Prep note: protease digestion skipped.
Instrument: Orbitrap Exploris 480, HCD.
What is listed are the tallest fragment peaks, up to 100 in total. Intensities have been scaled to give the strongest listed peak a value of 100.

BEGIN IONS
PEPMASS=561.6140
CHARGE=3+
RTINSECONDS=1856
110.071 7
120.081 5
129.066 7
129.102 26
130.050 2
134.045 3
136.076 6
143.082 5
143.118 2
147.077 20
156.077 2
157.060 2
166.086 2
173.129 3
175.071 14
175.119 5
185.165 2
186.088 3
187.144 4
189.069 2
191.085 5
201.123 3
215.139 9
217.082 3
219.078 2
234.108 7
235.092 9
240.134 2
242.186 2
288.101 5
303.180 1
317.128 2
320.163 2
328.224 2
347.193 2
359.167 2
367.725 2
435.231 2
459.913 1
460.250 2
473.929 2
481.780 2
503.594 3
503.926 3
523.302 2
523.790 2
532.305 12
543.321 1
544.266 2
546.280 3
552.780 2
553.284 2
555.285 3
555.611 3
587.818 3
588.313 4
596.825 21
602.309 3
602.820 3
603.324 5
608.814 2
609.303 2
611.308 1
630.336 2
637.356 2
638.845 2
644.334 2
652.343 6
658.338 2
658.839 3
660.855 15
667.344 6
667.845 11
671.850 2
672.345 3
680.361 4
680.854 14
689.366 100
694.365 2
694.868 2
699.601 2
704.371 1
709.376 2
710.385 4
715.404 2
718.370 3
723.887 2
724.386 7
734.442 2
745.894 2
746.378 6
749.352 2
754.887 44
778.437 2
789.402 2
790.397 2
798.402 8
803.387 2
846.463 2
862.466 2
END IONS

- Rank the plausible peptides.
  SSMGQETVEKFRQR
Chance of being right: 99%

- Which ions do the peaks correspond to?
  120.08 -> immonium F; 147.08 -> a2; 157.06 -> b2-H2O; 173.13 -> int. TV-CO; 175.07 -> b2; 175.12 -> y1; 186.09 -> int. GQ; 189.07 -> int. MG; 191.09 -> int. SM-CO; 201.12 -> int. TV; 219.08 -> int. SM; 288.10 -> b3-H2O; 303.18 -> y2; 317.13 -> int. MGQ; 367.73 -> y5(2+); 459.91 -> y11(3+); 460.25 -> y11(3+) 13C; 481.78 -> y7(2+); 503.59 -> y12(3+); 503.93 -> y12(3+) 13C; 523.30 -> y8-H2O(2+); 523.79 -> y8-NH3(2+); 532.31 -> y8(2+); 555.61 -> prec-H2O(3+); 587.82 -> y9-H2O(2+); 588.31 -> y9-NH3(2+); 596.83 -> y9(2+); 652.34 -> y10-NH3(2+); 660.86 -> y10(2+); 680.36 -> y11-H2O(2+); 680.85 -> y11-NH3(2+); 689.37 -> y11(2+); 734.44 -> y5; 746.38 -> y12-NH3(2+); 754.89 -> y12(2+); 789.40 -> y13-H2O(2+); 798.40 -> y13(2+); 846.46 -> y6-NH3